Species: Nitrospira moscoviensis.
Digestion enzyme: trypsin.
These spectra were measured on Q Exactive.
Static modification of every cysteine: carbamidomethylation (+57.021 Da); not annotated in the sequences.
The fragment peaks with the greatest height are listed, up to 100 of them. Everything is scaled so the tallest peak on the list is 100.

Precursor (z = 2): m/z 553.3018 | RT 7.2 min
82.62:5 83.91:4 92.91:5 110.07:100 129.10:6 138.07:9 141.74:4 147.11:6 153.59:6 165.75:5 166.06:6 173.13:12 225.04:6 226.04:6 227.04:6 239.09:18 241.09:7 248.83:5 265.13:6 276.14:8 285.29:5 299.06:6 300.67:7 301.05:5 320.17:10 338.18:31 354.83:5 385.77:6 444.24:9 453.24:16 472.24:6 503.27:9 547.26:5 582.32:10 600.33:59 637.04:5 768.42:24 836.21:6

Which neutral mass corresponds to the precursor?
The value is 1104.589 Da, the product of (m/z − 1.00728) and 2.

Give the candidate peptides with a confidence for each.
* TVHPAPPASTK (prob. 99%)

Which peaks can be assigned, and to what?
  147.11 y1
  503.27 y5
  600.33 y6
  300.67 y6^2
  768.42 y8
  453.24 y9^2
  338.18 b3
  129.10 y1-H2O
  582.32 y6-H2O
  444.24 y9-H2O^2
  320.17 b3-H2O
  173.13 a2
  110.07 imm H

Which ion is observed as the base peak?
The ion at m/z 110.07 is imm H, corresponding to the immonium ion of histidine.

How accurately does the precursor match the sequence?
Taking 553.3037 as the calculated m/z, the error equals -3.4 ppm.

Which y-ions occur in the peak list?
y1, y5, y6, y8 and y9.

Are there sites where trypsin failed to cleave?
Count: 0.